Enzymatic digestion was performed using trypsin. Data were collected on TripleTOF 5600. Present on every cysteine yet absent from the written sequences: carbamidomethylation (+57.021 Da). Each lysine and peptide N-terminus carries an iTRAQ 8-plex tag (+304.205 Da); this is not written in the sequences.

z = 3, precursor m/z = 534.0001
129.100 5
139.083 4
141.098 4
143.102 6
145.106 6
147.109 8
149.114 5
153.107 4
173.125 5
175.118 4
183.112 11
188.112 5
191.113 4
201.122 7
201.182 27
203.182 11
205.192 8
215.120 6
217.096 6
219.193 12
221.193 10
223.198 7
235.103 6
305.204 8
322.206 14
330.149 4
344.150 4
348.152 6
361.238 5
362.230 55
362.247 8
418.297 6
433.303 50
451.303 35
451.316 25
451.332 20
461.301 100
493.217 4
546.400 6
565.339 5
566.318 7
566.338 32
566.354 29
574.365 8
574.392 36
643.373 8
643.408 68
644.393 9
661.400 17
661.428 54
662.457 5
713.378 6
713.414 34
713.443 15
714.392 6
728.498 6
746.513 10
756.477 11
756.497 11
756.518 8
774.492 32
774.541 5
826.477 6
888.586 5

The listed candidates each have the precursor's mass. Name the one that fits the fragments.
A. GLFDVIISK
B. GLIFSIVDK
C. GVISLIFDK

C, which is GVISLIFDK. Number of matched b and y ions: 2 for A, 3 for B and 8 for C.

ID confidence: 99%
What each peak is:
IS-18 internal: 183.112
IS internal: 201.122
b1: 362.230
a2: 433.303
y1: 451.316
b2: 461.301
a3: 546.400
y2: 566.338
b3: 574.392
b4-18: 643.408
b4: 661.428
y3: 713.414
b5-18: 756.497
b5: 774.492